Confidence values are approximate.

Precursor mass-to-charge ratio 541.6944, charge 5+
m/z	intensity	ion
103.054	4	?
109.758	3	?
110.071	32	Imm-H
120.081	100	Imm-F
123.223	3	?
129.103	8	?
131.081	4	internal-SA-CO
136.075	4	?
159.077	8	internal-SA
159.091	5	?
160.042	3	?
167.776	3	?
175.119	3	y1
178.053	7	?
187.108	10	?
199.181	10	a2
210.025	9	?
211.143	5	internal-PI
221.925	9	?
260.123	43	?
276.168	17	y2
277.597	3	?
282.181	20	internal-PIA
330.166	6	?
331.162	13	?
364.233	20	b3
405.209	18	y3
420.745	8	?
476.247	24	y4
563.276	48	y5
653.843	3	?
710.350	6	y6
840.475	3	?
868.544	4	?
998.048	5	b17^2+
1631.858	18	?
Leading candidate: ILHPIEEPRREELTPIAFSAETR
Estimated confidence: good, 90%
Mods: none; Chemical formula: C120H194N34O37; Theoretical neutral mass: 2703.4344 Da; Share of listed intensity explained: 65%; Bonds covered: 7 of 22; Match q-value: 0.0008; Order taken from the database: I1-H3, P4-A17

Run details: Digestion of the proteins employed trypsin. MS used: Orbitrap Fusion. Fragment m/z values are singly charged equivalents where a charge could be assigned, and as recorded otherwise.